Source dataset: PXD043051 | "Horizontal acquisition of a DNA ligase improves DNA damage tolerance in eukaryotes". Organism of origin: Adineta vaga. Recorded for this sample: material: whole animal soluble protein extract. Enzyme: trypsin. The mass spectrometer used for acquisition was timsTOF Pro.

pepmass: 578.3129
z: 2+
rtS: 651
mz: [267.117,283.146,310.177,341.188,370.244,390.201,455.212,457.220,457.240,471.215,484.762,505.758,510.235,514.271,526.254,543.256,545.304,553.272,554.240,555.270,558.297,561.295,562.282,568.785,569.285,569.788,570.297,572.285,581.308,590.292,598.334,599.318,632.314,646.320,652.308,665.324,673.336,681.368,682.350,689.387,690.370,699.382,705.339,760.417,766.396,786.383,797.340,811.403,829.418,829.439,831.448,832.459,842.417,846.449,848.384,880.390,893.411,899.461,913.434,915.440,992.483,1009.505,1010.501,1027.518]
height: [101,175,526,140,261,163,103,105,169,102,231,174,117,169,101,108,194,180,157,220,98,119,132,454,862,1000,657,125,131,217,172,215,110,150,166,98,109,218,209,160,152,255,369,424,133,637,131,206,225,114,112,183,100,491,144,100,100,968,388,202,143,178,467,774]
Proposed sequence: KQINNTFYK, probability 0.99
PTMs: none
Chemical formula: C53H82N14O15
Theoretical neutral mass: 1154.6084 Da
Precursor error: +2.5 ppm
Explained intensity: 47%
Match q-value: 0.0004
Neutral mass: 1154.611 Da
Labelled peaks: 310.177: y2, 457.240: y3, 558.297: y4, 786.383: y6, 899.461: y7, 1027.518: y8, 514.271: y8^2, 370.244: b3, 598.334: b5, 699.382: b6, 846.449: b7, 1009.505: b8, 1010.501: y8-NH3, 505.758: y8-NH3^2, 581.308: b5-NH3, 681.368: b6-H2O, 682.350: b6-NH3, 341.188: b6-H2O^2, 829.418: b7-NH3, 992.483: b8-NH3, 569.788: p-NH3^2